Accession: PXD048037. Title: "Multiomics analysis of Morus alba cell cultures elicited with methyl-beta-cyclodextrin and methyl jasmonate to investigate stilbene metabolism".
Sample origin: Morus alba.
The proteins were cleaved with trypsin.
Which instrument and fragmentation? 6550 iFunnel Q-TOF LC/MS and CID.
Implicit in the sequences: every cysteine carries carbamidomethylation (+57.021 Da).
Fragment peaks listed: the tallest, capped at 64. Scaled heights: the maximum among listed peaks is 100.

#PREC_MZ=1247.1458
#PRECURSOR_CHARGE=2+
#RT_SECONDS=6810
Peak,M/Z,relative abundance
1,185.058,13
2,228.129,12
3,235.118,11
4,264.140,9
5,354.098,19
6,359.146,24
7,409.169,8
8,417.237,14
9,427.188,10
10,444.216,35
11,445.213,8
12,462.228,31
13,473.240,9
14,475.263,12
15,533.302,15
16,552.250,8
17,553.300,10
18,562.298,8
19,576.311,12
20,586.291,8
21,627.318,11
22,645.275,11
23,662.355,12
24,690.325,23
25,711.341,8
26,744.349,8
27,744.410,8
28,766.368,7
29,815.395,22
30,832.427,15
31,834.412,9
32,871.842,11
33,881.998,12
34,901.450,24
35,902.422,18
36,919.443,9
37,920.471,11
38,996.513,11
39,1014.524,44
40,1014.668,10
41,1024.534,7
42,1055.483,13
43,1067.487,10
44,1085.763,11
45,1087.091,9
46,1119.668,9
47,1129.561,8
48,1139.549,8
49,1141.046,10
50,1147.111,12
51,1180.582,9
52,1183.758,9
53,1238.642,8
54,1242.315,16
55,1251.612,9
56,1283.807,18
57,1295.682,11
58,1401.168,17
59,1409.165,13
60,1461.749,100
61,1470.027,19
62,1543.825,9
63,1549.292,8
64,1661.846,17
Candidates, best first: {"NLSFVEAASLPLAIETAYEGLER": "highly likely"}
Modified residues: none
Chemical formula: C112H177N27O37
Calculated monoisotopic mass: 2492.2799 Da
Error: -1.1 ppm
Bonds covered: 11 of 22
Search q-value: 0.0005
Source protein: Quinone oxidoreductase-like protein (L484_020497, W9S0M4)
Precursor neutral mass: 2492.277 Da
Residues whose order the peaks leave open: N1-L2, S3-F4, V5-A8, E15-A17, Y18-G20, L21-R23
Peak assignments: 1461.749 is y13, 1014.524 is b10-H2O, 444.216 is b4-H2O, 462.228 is b4, 901.450 is b9-H2O, 815.395 is b8-NH3, 902.422 is b9-NH3, 1661.846 is y15, 832.427 is b8, 417.237 is y3, 228.129 is b2, 1295.682 is b13-H2O, 1067.487 is y9, 1180.582 is y10, 919.443 is b9, 1251.612 is y11, 1238.642 is p-NH3^2, 586.291 is y5-NH3, 1129.561 is b11, 744.349 is b7-NH3, 445.213 is b4-NH3, 766.368 is y6